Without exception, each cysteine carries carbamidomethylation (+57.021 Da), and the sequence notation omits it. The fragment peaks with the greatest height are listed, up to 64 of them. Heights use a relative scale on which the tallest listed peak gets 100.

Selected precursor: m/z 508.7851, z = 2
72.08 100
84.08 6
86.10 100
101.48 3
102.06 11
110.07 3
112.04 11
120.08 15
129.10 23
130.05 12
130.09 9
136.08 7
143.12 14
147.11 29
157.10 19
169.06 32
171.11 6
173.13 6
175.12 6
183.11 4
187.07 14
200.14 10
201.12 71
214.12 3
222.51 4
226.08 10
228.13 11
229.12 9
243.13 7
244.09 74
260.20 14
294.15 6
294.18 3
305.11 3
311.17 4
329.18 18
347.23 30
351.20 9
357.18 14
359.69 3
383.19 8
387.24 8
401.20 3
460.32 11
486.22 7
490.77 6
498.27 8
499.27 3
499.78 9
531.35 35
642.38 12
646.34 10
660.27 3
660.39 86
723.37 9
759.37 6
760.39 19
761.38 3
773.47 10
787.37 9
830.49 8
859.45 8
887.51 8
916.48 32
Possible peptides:
1. (ac)-SGGIEALSLK (almost certain)
Mods: acetylation on the N-terminus
Calculated monoisotopic mass: 1015.5550 Da
Precursor mass error: +0.7 ppm
Source protein: Small ribosomal subunit protein uS2 (PSYICH_LOCUS10625, A0A9P0GHB9)
Location: 2-11
Taxon: Psylliodes chrysocephalus
Residues the ladder does not order: A6-L7
Interpreted peaks: 84.08 = K-NH3 immonium; 86.10 = L/I immonium; 102.06 = a1; 129.10 = y1-H2O; 130.05 = b1; 130.09 = y1-NH3; 143.12 = internal-GI-CO; 147.11 = y1; 169.06 = b2-H2O; 171.11 = internal-GI; 173.13 = internal-LS-CO; 183.11 = internal-LS-H2O; 187.07 = b2; 201.12 = internal-LS; 226.08 = b3-H2O; 228.13 = internal-GGI; 243.13 = internal-IE; 244.09 = b3; 260.20 = y2; 329.18 = a4; 347.23 = y3; 357.18 = b4; 387.24 = y7^2+; 401.20 = internal-EALS; 486.22 = b5; 499.78 = precursor-H2O^2+; 531.35 = y5; 642.38 = y6-H2O; 660.39 = y6; 773.47 = y7; 830.49 = y8; 887.51 = y9

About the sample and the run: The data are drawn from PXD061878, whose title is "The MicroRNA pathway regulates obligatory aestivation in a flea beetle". Species: Psylliodes chrysocephalus. Sample conditions: material: whole body, adult females (pool of 4). For digestion, trypsin was used. Instrument: Q Exactive, HCD.